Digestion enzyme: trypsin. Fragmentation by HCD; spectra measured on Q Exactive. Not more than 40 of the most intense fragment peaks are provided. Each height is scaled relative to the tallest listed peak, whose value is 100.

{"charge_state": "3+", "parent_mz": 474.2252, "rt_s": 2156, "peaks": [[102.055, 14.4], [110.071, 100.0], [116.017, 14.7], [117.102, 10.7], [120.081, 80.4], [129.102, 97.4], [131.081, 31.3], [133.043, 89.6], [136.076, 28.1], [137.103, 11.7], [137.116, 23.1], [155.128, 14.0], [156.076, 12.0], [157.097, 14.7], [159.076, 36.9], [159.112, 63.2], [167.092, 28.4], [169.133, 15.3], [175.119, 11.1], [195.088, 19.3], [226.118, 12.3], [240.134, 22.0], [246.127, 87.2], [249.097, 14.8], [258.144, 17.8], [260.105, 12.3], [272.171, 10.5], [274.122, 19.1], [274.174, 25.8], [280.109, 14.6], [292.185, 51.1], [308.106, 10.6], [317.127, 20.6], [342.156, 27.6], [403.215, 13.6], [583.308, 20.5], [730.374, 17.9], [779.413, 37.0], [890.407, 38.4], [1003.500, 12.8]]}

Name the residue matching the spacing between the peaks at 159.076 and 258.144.
The gap is 99.068, which matches valine (V), residue mass 99.068.

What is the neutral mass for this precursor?
1419.654 Da = 3 × (m/z − 1.00728).

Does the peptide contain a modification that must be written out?
Yes, record carbamidomethylation on C4, carbamidomethylation on C6 and a heavy SILAC label on K11.

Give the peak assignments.
immonium H = 110.071, immonium F = 120.081, int GV-CO = 129.102, a2 = 131.081, immonium C(cam) = 133.043, immonium Y = 136.076, y1-H2O = 137.116, y1 = 155.128, int GV = 157.097, b2 = 159.076, b3-H2O = 240.134, int C[+57.0215]I-CO = 246.127, b3 = 258.144, int VC[+57.0215] = 260.105, int C[+57.0215]I = 274.122, y2-H2O = 274.174, int C[+57.0215]F-CO = 280.109, y2 = 292.185, int C[+57.0215]F = 308.106, int GVC[+57.0215] = 317.127, y3-NH3 = 403.215, y4 = 583.308, y5 = 730.374, y6 = 890.407, y7 = 1003.500

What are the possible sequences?
TGVC[+57.0215]IC[+57.0215]FYQHK[+8.0142] (secure)

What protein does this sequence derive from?
Nucleolar RNA helicase 2 (DDX21, Q9NR30), residues 534 to 544.

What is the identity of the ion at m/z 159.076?
The signal at m/z 159.076 corresponds to b2, namely the first 2 residues (TG), charge 1+.

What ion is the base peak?
m/z 110.071 represents immonium H, namely the immonium ion of histidine.

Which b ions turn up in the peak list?
b2 and b3.